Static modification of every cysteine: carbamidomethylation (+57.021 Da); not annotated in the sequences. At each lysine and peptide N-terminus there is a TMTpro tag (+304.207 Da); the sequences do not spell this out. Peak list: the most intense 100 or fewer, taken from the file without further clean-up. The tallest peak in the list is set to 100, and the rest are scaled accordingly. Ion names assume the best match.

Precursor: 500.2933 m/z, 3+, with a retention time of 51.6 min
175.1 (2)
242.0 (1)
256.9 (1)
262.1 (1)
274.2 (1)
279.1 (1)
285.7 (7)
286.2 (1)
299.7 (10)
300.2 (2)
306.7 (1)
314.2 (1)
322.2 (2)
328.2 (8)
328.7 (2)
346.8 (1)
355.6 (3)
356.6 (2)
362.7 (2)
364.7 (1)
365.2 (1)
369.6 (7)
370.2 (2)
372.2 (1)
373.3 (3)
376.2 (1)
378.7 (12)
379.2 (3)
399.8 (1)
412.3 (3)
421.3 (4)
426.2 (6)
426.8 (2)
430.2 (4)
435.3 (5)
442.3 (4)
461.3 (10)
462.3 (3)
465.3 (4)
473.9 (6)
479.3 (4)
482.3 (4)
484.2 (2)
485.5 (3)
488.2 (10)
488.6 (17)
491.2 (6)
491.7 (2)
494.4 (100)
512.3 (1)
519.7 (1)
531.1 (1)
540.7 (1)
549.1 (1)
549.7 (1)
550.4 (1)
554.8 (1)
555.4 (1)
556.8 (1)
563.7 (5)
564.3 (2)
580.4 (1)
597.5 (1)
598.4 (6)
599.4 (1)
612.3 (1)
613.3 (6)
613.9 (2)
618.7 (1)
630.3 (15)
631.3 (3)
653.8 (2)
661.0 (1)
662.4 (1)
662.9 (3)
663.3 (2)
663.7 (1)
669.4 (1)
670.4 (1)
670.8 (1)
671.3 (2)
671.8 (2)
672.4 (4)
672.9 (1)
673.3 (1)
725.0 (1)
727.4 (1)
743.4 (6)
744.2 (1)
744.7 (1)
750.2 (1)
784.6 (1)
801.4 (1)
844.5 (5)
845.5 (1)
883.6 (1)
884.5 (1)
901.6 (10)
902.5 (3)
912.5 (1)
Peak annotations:
* 175.1 = y1+
* 299.7 = b3++
* 328.2 = b4++
* 373.3 = y3+
* 378.7 = b5++
* 435.3 = b6++
* 461.3 = b2+
* 462.3 = b2+ M+1
* 494.4 = precursor-H2O+++
* 598.4 = b3+
* 599.4 = b3+ M+1
* 630.3 = y5+
* 631.3 = y5+ M+1
* 662.9 = b10++
* 743.4 = y6+
* 744.2 = y6+ M+1
* 844.5 = y7+
* 845.5 = y7+ M+1
* 901.6 = y8+
* 902.5 = y8+ M+1
Peptide: VGHGTIQEVVR
Conf.: very high, 99%
Error: -0.5 ppm; Explained intensity: 55%; Cleavages seen: 7 of 10; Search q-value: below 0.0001; Organism: Streptomyces formicae; Precursor neutral mass: 1497.858 Da

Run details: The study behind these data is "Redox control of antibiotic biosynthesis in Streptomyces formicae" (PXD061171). Sample from Streptomyces formicae. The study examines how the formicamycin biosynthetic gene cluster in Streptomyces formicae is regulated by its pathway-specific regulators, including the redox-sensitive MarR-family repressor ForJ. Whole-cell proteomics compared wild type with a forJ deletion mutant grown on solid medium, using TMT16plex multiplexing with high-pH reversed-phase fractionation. The sample: material: whole-cell biomass; medium: SFM agar; time: 5 days growth. Proteolysis: trypsin. The instrument was Orbitrap Eclipse, and the fragmentation method was CID. Fragments were measured at unit resolution, so match them within 0.5 m/z.